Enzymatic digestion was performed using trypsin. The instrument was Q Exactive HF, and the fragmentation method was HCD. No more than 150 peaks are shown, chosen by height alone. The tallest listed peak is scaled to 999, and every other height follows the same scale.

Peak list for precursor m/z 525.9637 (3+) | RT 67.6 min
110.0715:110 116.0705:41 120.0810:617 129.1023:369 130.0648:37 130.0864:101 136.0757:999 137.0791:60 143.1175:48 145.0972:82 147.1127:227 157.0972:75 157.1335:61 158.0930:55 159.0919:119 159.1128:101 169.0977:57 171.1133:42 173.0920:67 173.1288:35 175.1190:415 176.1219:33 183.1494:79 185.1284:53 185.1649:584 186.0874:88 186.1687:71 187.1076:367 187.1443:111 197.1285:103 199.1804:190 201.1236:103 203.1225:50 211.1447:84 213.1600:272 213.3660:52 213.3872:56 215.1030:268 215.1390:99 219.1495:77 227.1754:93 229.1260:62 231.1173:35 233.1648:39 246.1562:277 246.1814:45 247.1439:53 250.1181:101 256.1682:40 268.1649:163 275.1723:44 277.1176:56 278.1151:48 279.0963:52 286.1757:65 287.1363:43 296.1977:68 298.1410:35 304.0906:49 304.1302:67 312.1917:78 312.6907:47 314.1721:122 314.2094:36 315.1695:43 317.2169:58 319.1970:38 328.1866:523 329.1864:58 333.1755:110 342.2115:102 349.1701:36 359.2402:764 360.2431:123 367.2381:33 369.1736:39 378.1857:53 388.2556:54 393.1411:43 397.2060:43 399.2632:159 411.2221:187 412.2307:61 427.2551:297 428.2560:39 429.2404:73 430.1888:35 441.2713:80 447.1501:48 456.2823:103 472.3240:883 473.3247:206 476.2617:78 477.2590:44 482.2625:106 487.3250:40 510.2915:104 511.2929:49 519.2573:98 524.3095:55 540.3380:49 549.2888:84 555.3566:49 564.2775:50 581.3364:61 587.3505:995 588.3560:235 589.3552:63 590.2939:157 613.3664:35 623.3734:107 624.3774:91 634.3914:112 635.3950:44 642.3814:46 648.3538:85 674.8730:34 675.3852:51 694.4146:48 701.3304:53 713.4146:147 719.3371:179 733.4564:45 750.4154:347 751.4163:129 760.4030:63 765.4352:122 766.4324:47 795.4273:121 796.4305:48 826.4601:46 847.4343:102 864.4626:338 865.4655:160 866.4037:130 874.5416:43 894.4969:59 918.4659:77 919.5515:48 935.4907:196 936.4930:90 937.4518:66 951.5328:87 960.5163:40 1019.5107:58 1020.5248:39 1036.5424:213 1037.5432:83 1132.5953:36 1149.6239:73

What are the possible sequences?
IVDVLTANYDIIAR
Certainty: 0.99
Competing matches: -

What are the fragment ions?
136.0757 = immonium Y, 137.0791 = immonium Y isotope, 145.0972 = int. TA-CO, 157.1335 = int. IA-CO, 158.0930 = y1-NH3, 173.0920 = int. TA, 175.1190 = y1, 176.1219 = y1 isotope, 185.1284 = int. IA, 185.1649 = a2, 186.0874 = int. AN, 186.1687 = a2 isotope, 187.1076 = int. VD-CO, 187.1443 = int. LT-CO, 197.1285 = int. LT-H2O, 199.1804 = int. II-CO, 213.1600 = b2, 215.1030 = int. VD, 215.1390 = int. LT, 227.1754 = int. II, 246.1562 = y2, 250.1181 = int. NY-CO, 268.1649 = int. LTA-H2O, 278.1151 = int. NY, 279.0963 = int. YD, 286.1757 = int. LTA, 287.1363 = int. TAN, 296.1977 = int. VLT-H2O, 314.1721 = int. VDV, 314.2094 = int. VLT, 328.1866 = b3, 329.1864 = b3 isotope, 342.2115 = y3-NH3, 359.2402 = y3, 360.2431 = y3 isotope, 393.1411 = int. NYD, 399.2632 = a4, 427.2551 = b4, 428.2560 = b4 isotope, 472.3240 = y4, 473.3247 = y4 isotope, 540.3380 = b5, 587.3505 = y5, 588.3560 = y5 isotope, 589.3552 = y5 2nd isotope, 623.3734 = b6-H2O, 694.4146 = b7-H2O, 750.4154 = y6, 751.4163 = y6 isotope, 826.4601 = b8, 847.4343 = y7-NH3, 864.4626 = y7, 865.4655 = y7 isotope, 918.4659 = y8-NH3, 935.4907 = y8, 936.4930 = y8 isotope, 1019.5107 = y9-NH3, 1036.5424 = y9, 1037.5432 = y9 isotope, 1132.5953 = y10-NH3, 1149.6239 = y10
Probably mixed in: KLDVVSAFEAWGEK/3 at m/z 526.94, with 147.1127 = y1, 333.1755 = y3, 456.2823 = b4, 519.2573 = y4, 590.2939 = y5, 642.3814 = b6, 713.4146 = b7, 719.3371 = y6, 866.4037 = y7